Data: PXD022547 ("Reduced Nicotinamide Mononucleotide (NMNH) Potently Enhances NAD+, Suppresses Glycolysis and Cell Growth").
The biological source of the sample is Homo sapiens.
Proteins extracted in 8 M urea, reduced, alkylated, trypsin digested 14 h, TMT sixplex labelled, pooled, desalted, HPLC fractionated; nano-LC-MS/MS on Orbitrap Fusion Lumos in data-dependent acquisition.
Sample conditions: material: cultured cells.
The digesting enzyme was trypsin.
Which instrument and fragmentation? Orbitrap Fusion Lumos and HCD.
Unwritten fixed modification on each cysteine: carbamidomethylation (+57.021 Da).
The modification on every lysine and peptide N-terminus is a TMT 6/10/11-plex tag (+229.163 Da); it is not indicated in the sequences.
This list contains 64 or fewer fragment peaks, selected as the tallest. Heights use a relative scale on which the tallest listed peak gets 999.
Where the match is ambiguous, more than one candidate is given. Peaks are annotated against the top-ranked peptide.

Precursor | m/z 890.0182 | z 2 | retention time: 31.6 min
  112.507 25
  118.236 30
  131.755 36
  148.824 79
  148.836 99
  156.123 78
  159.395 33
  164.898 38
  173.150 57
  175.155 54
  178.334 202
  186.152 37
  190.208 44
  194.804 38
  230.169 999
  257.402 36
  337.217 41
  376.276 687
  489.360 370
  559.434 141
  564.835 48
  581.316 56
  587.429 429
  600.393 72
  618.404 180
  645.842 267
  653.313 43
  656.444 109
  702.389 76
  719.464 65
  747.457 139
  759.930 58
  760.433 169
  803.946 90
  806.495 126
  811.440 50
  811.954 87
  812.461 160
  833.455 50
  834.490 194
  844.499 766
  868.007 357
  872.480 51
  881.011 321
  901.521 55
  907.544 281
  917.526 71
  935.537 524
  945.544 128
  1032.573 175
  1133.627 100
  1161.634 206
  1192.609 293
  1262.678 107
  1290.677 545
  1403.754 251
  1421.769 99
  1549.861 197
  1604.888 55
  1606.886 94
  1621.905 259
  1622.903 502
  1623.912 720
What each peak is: 230.169 -> cleaved tag, 376.276 -> y1, 489.360 -> y2, 559.434 -> a1, 581.316 -> b6^2, 587.429 -> b1, 600.393 -> y3-18, 618.404 -> y3, 645.842 -> b7^2, 702.389 -> b8^2, 719.464 -> a2, 747.457 -> b2, 806.495 -> a3, 834.490 -> b3, 844.499 -> y5, 881.011 -> precursor-18^2, 907.544 -> a4, 917.526 -> b4-18, 935.537 -> b4, 945.544 -> y6, 1161.634 -> b6, 1192.609 -> y8, 1262.678 -> a7, 1290.677 -> b7, 1403.754 -> b8
Candidate sequences:
1) KCSTPEEIK, confident
Calculated mass: 1778.0217 Da | Precursor mass error: +0.1 ppm | Share of listed intensity explained: 62% | Protein match: Destrin (DSTN, P60981) | Species: Homo sapiens | Order taken from the database: P5-E6